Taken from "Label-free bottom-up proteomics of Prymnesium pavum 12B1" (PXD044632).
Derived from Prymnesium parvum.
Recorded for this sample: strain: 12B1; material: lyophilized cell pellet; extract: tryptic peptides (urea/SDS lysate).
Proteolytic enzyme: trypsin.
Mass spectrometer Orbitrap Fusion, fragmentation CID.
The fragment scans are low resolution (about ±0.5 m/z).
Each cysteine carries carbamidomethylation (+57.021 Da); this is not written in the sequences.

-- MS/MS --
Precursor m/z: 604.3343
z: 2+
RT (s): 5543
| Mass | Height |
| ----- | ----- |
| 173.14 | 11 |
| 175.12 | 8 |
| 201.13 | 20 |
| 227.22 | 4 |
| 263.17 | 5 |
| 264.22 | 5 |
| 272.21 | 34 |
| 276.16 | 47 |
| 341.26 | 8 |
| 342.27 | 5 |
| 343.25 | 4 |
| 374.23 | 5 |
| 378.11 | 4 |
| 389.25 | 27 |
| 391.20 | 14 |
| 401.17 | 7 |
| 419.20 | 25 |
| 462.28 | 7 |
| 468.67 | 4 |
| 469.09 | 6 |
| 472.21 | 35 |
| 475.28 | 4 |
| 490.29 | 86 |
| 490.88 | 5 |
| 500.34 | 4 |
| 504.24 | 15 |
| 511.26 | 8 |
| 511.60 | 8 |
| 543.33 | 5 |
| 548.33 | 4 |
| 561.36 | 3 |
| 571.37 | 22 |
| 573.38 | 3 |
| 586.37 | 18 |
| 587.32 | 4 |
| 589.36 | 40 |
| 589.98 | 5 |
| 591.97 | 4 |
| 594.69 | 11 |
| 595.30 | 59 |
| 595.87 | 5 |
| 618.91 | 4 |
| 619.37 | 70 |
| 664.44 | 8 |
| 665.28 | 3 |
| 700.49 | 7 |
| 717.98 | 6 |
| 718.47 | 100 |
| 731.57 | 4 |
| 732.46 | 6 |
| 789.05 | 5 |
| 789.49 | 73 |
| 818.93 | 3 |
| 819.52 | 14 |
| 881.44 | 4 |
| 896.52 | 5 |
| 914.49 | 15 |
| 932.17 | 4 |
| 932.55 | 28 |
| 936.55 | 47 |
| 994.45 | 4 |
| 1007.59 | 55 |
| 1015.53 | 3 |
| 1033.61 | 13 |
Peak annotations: a2 at 173.14 | y1 at 175.12 | b2 at 201.13 | b3 at 272.21 | y2 at 276.16 | y3 at 389.25 | a4 at 391.20 | b4-H2O at 401.17 | b4 at 419.20 | a5 at 462.28 | y4 or b5 at 490.29 | y9(2+) at 504.24 | b6-H2O at 571.37 | b6 at 589.36 | prec-H2O(2+) at 595.30 | y5 at 619.37 | y6 at 718.47 | y7 at 789.49 | b8 at 819.52 | b9-H2O at 914.49 | b9 at 932.55 | y8 at 936.55 | y9 at 1007.59 | b10-H2O at 1015.53 | b10 at 1033.61
Proposed peptide: SLAFAVETLTR
Estimated confidence: 0.99
Other contenders: none in contention
Calculated mass: 1206.6608 Da
Explained intensity: 78%
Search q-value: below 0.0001
Organism: Prymnesium parvum
Observed mass: 1206.654 Da
Order not shown by the fragments: S1-L2, E7-T8